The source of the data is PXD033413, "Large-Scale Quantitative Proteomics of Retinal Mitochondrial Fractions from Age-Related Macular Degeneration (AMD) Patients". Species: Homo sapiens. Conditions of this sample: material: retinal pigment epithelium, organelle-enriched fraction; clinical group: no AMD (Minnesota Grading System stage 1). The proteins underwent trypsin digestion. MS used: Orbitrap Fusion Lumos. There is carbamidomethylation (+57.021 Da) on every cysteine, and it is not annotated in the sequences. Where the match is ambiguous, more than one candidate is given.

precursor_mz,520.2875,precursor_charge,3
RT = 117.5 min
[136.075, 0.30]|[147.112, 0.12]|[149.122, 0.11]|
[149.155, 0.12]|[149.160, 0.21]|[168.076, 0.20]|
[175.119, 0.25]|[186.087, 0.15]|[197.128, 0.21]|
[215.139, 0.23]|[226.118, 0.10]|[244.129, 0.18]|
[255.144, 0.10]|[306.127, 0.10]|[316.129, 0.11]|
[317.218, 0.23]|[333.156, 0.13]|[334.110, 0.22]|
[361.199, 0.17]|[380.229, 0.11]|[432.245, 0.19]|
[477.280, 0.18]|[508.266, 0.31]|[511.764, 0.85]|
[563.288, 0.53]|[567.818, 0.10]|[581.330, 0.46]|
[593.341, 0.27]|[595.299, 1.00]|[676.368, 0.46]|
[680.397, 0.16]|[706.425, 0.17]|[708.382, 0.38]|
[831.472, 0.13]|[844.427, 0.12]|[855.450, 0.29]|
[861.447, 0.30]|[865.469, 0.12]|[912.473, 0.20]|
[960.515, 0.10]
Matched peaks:
mz,ion
147.112,y1 +K
317.218,y3 +GL
432.245,y4 +D
563.288,y5 +M
676.368,y6 +L
861.447,y8 +GQ
960.515,y9 +V
844.427,y8-NH3
581.330,b5-H2O
680.397,b6-H2O
865.469,b8-H2O
215.139,a2
Possible sequences: {"EIDKIVGQLMDGLK": "99%"}
Modified residues: none | Precursor mass error: -1.9 ppm | Matched intensity: 31% | Backbone bonds with an ion: 7 of 13 | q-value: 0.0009 | From protein: Autotaxin (ENPP2, Q13822) | Residues: 331-344 | Protein's organism: Homo sapiens | Precursor neutral mass: 1557.841 Da | Order not fixed by the main ion series: E1-I5, G7-Q8, G12-L13